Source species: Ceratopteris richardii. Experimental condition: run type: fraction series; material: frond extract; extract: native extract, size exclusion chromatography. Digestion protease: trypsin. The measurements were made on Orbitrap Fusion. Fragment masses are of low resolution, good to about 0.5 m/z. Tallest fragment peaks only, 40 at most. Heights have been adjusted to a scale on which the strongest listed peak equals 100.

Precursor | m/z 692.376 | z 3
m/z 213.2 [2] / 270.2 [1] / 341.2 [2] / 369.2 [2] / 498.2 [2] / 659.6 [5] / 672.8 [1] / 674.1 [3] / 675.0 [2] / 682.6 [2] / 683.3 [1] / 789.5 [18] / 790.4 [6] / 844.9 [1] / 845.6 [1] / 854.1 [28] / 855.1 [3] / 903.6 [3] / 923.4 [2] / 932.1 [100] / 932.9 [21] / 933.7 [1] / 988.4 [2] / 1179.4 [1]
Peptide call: VIGVEPTESSVLSGGKPGPHK
Chance of being right: 90%
Modifications: none
Elemental formula: C91H151N25O30
Calculated monoisotopic mass: 2074.1059 Da
Matched intensity: 73%
Backbone bonds with an ion: 5 of 20
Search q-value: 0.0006
From protein: Cysteine synthase (KP509_03G091800, A0A8T2V619)
Location: 293-313
Taxon: Ceratopteris richardii
Annotated peaks:
y16++	789.5
y17++	854.1
y18++	903.6
y19++	932.1
y20+++	659.6
b3	270.2